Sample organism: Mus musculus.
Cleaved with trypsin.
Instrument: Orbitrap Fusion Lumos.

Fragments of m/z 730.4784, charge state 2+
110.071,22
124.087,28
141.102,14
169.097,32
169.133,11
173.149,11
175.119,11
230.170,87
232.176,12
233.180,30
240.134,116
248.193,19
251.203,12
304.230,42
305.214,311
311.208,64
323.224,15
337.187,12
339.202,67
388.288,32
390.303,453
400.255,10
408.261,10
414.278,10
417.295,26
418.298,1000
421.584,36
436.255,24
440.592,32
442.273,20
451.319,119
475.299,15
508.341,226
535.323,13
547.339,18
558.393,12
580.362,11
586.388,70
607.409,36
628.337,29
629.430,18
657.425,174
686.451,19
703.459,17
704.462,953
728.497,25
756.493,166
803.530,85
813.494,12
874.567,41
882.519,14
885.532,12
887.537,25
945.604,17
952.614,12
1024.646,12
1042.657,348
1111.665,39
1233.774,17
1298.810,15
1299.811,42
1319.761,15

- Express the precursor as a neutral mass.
  Taking the proton mass 1.00728 off the m/z and then multiplying by 2 gives 1458.942 Da.

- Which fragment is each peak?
  y1 451.32; y2 508.34; y3 607.41; y4 704.46; y5 803.53; y6 874.57; y7 945.60; y8 1042.66; b1 418.30; b3 586.39; b4 657.43; b5 756.49; b7 952.61; y4-18 686.45; a1 390.30; a3 558.39; a4 629.43; a5 728.50; internal PA-28 141.10; internal PA 169.10; internal PAA 240.13; internal PAAV 339.20; internal PAAVP 436.26; internal PAAVPV 535.32; cleaved tag 305.21

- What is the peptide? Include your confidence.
  (+304.21)-IPAAVPVGK(+304.21)
ID confidence: 99%
Competing matches: none close

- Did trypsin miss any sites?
  None were missed.

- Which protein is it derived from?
  Junctional adhesion molecule C (Jam3, Q9D8B7), residues 146 to 154.

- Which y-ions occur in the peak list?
  y1, y2, y3, y4, y5, y6, y7 and y8.